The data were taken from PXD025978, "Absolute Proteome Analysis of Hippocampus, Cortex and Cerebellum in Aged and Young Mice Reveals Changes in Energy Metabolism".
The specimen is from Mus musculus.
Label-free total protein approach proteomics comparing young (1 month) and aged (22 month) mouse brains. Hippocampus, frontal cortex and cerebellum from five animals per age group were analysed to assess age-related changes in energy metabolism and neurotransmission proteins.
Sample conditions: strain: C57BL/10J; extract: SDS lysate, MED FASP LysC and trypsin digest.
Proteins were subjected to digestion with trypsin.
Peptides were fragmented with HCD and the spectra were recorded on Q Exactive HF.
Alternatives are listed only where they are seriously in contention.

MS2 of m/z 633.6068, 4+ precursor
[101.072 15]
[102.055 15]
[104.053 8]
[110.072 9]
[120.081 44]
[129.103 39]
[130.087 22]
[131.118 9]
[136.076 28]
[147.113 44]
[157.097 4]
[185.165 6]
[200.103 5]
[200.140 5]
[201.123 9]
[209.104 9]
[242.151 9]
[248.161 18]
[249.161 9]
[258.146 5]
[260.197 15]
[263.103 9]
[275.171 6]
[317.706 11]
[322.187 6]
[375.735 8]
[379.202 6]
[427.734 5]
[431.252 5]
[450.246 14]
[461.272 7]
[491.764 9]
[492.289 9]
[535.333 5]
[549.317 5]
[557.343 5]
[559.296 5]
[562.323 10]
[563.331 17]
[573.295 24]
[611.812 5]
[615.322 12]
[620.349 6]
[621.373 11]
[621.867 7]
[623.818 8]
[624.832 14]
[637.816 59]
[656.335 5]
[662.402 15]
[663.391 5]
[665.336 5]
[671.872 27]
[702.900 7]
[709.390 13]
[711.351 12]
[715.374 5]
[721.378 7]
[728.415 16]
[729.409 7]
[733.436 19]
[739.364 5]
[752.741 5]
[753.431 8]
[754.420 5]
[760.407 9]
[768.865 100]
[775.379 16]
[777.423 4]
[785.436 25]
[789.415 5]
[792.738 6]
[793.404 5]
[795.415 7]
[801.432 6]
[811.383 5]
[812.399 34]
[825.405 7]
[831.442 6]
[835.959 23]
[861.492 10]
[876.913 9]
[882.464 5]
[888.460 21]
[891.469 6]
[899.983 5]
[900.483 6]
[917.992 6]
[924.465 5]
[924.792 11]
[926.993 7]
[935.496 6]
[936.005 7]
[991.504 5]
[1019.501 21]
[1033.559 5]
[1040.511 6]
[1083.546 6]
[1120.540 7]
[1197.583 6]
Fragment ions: y1 147.11, y2 260.20, y6 760.41, y7 831.44, y10^2 615.32, y11^2 671.87, y12^2 728.42, y13^2 785.44, y14^2 835.96, y15^2 899.98, y16^2 935.50, b2 242.15, b4 450.25, b5 563.33, b6 662.40, b7 733.44, b8 861.49, b8^2 431.25, y1-H2O 129.10, y1-NH3 130.09, y15-NH3^2 891.47, y16-NH3^2 926.99, a5 535.33, AHL internal 322.19, Q immonium 101.07, E immonium 102.06, H immonium 110.07, y15^2 13C 900.48, y16^2 13C 936.01
Putative peptide: LQAHLVAQTNLLRNQAEEELIK (99%)
PTMs: none
Formula: C110H187N33O35
Precursor mass error: +4.5 ppm
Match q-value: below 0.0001
Precursor neutral mass: 2530.398 Da